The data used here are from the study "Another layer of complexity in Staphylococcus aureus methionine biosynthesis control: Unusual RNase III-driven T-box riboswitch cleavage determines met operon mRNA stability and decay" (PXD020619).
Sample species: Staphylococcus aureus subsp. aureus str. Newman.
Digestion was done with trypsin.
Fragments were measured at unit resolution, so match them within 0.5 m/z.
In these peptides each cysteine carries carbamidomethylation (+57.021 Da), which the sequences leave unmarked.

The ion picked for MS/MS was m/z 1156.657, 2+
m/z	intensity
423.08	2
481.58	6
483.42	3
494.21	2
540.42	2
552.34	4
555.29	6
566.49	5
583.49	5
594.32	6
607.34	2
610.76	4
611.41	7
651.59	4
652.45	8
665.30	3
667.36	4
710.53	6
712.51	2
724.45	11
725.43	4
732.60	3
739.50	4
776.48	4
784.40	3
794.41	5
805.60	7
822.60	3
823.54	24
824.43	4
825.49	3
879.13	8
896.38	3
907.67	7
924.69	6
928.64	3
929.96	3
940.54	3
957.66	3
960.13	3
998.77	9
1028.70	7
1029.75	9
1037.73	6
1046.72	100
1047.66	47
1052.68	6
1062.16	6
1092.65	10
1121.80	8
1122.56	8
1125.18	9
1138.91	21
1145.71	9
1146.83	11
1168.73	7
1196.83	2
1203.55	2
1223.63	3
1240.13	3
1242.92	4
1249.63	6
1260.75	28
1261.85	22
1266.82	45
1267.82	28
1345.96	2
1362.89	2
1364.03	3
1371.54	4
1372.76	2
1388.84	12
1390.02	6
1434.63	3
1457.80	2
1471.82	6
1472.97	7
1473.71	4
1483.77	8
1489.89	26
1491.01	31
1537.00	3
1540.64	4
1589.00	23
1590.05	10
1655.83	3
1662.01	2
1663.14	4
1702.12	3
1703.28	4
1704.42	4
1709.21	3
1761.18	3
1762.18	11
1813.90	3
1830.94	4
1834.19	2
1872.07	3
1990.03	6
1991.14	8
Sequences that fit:
* GAIVAAGAIVTQDVPAGAVVAGTPAK[+8.0142] | 0.99
Chemical formula: C96[13C]6H174N26[15N]2O32
Calculated monoisotopic mass: 2311.2991 Da
Matched intensity: 61%
Cleavages seen: 13 of 25
Identified fragments:
552.34 → y6+
651.59 → y7+
1046.72 → y12+
1145.71 → y13+
1260.75 → y14+
1388.84 → y15+
1489.89 → y16+
1589.00 → y17+
1702.12 → y18+
1092.65 → y24++
483.42 → b6+
540.42 → b7+
611.41 → b8+
724.45 → b9+
823.54 → b10+
924.69 → b11+
1052.68 → b12+
1266.82 → b14+
1662.01 → b19+
1761.18 → b20+
1990.03 → b23+
732.60 → y8-H2O+
1028.70 → y12-H2O+
1029.75 → y12-NH3+
1471.82 → y16-H2O+
805.60 → b10-H2O+
1872.07 → b22-NH3+
583.49 → a8+
725.43 → b9+ 13C
824.43 → b10+ 13C
1047.66 → y12+ 13C
1261.85 → y14+ 13C
1267.82 → b14+ 13C
1390.02 → y15+ 13C
1590.05 → y17+ 13C
1991.14 → b23+ 13C